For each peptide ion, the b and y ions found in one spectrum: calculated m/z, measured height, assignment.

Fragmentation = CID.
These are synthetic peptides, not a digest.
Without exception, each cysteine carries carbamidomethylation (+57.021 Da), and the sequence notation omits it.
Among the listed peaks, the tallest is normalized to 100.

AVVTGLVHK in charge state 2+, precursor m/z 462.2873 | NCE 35
<peaks>
147.113 [3] "y1"
171.113 [21] "b2"
270.181 [11] "b3"
277.176 [1] "y5 2+"
284.172 [5] "y2"
327.700 [3] "y6 2+"
371.229 [9] "b4"
377.235 [100] "y7 2+"
383.240 [5] "y3"
389.235 [1] "b8 2+"
426.769 [10] "y8 2+"
428.250 [1] "b5"
496.324 [5] "y4"
541.334 [4] "b6"
553.346 [37] "y5"
640.403 [3] "b7"
654.393 [67] "y6"
753.462 [76] "y7"
777.462 [12] "b8"
852.530 [1] "y8"
</peaks>

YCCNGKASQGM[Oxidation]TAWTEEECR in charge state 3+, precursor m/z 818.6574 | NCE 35
<peaks>
232.600 [1] "y3 2+"
297.121 [2] "y4 2+"
324.101 [11] "b2"
335.150 [11] "y2"
392.149 [1] "b6 2+"
412.166 [3] "y6 2+"
427.668 [5] "b7 2+"
464.192 [8] "y3"
471.184 [3] "b8 2+"
484.132 [7] "b3"
505.206 [8] "y7 2+"
535.213 [4] "b9 2+"
540.724 [7] "y8 2+"
591.248 [8] "y9 2+"
593.235 [22] "y4"
598.175 [9] "b4"
637.242 [11] "b11 2+"
655.196 [5] "b5"
664.766 [5] "y10 2+"
687.765 [12] "b12 2+"
693.277 [6] "y11 2+"
722.277 [28] "y5"
723.284 [40] "b13 2+"
757.306 [9] "y12 2+"
783.291 [20] "b6"
800.822 [91] "y13 2+"
823.325 [8] "y6"
836.341 [7] "y14 2+"
854.328 [9] "b7"
866.847 [7] "b15 2+"
900.388 [3] "y15 2+"
928.899 [8] "y16 2+"
931.369 [8] "b16 2+"
941.360 [5] "b8"
985.920 [15] "y17 2+"
995.890 [5] "b17 2+"
1009.404 [100] "y7"
1060.411 [6] "b18 2+"
1069.419 [9] "b9"
1080.442 [16] "y8"
1126.440 [7] "b10"
1140.427 [5] "b19 2+"
1145.951 [3] "y19 2+"
1181.489 [20] "y9"
1273.476 [4] "b11"
1328.525 [2] "y10"
1374.524 [2] "b12"
1385.546 [2] "y11"
1445.561 [4] "b13"
1600.637 [1] "y13"
1671.674 [1] "y14"
</peaks>

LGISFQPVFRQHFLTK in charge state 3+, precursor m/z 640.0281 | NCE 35
<peaks>
181.126 [1] "y3 2+"
248.160 [1] "y2"
284.197 [3] "b3"
361.245 [1] "y3"
371.229 [2] "b4"
387.219 [1] "y6 2+"
465.269 [1] "y7 2+"
508.313 [1] "y4"
518.297 [2] "b5"
573.327 [1] "b10 2+"
588.338 [1] "y9 2+"
636.864 [1] "y10 2+"
645.372 [1] "y5"
646.356 [1] "b6"
700.893 [13] "y11 2+"
705.886 [1] "b12 2+"
743.409 [1] "b7"
773.430 [1] "y6"
774.428 [32] "y12 2+"
779.420 [1] "b13 2+"
817.944 [100] "y13 2+"
835.962 [1] "b14 2+"
842.477 [2] "b8"
874.486 [22] "y14 2+"
886.486 [2] "b15 2+"
902.996 [34] "y15 2+"
929.532 [1] "y7"
989.545 [1] "b9"
1076.600 [1] "y8"
1145.647 [1] "b10"
1175.668 [1] "y9"
1272.721 [1] "y10"
1273.705 [1] "b11"
1400.780 [1] "y11"
</peaks>

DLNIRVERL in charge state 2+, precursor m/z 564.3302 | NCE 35
<peaks>
229.118 [2] "b2"
288.203 [6] "y2"
343.161 [3] "b3"
356.211 [1] "b6 2+"
393.253 [4] "y6 2+"
417.246 [2] "y3"
420.732 [1] "b7 2+"
450.275 [30] "y7 2+"
456.245 [2] "b4"
498.783 [43] "b8 2+"
506.817 [100] "y8 2+"
516.314 [5] "y4"
612.346 [3] "b5"
672.415 [1] "y5"
711.415 [1] "b6"
785.499 [1] "y6"
840.457 [8] "b7"
899.542 [1] "y7"
996.559 [1] "b8"
</peaks>

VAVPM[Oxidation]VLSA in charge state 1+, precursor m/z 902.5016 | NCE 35
<peaks>
270.181 [1] "b3"
290.171 [1] "y3"
389.239 [2] "y4"
514.269 [5] "b5"
536.275 [1] "y5"
613.338 [14] "b6"
633.328 [100] "y6"
726.422 [48] "b7"
732.396 [9] "y7"
803.433 [3] "y8"
813.454 [56] "b8"
</peaks>

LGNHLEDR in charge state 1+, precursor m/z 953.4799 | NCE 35
<peaks>
285.156 [1] "b3"
290.146 [4] "y2"
419.188 [1] "y3"
422.215 [7] "b4"
532.273 [3] "y4"
535.299 [22] "b5"
664.341 [19] "b6"
669.331 [10] "y5"
779.368 [100] "b7"
783.374 [10] "y6"
840.396 [3] "y7"
</peaks>

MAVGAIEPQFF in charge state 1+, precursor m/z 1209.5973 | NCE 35
<peaks>
430.212 [2] "b5"
441.213 [2] "y3"
538.266 [88] "y4"
543.296 [5] "b6"
667.309 [18] "y5"
672.339 [53] "b7"
769.391 [3] "b8"
780.393 [7] "y6"
851.430 [4] "y7"
897.450 [20] "b9"
908.451 [19] "y8"
1007.520 [15] "y9"
1044.518 [100] "b10"
1078.557 [3] "y10"
</peaks>

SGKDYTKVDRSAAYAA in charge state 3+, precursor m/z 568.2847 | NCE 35
<peaks>
161.092 [1] "y2"
273.156 [1] "b3"
276.127 [1] "b5 2+"
324.155 [1] "y3"
326.650 [1] "b6 2+"
355.185 [1] "y7 2+"
388.183 [3] "b4"
390.698 [1] "b7 2+"
395.193 [1] "y4"
440.232 [2] "b8 2+"
462.233 [1] "y9 2+"
497.746 [4] "b9 2+"
526.280 [2] "y10 2+"
551.246 [5] "b5"
553.262 [3] "y6"
575.796 [1] "b10 2+"
576.804 [1] "y11 2+"
619.312 [1] "b11 2+"
652.294 [2] "b6"
654.831 [6] "b12 2+"
658.336 [4] "y12 2+"
690.349 [29] "b13 2+"
709.363 [2] "y7"
715.849 [5] "y13 2+"
771.881 [100] "b14 2+"
779.897 [1] "y14 2+"
780.389 [3] "b7"
807.400 [55] "b15 2+"
808.407 [11] "y15 2+"
824.390 [2] "y8"
879.457 [1] "b8"
923.458 [2] "y9"
994.484 [1] "b9"
1051.553 [1] "y10"
1152.601 [1] "y11"
1379.691 [1] "b13"
</peaks>